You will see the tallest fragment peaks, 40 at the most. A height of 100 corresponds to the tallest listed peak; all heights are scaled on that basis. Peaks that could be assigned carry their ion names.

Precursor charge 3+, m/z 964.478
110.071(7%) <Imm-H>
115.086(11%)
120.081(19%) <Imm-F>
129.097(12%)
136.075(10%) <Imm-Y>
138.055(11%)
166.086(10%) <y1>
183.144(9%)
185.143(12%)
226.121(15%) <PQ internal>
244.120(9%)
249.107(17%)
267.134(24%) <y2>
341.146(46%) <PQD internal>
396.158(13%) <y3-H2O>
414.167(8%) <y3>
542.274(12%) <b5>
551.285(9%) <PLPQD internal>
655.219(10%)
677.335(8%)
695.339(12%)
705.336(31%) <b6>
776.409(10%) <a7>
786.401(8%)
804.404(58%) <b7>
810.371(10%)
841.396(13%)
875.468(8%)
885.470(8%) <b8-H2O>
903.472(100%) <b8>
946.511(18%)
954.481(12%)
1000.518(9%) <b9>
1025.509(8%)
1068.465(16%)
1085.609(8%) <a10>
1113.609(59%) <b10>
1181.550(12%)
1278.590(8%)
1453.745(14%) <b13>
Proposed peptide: VSFAHYVVPLPQDPSAVDEELLAM[Oxidation]TF
Confidence: high
Also possible: none
Bonds covered: 10 of 25
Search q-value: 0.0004
Measured neutral mass: 2890.412 Da
Specificity: one end was not made by the enzyme
Order taken from the database: V1-H5, P11-D13, P14-A23

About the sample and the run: Enzyme: trypsin.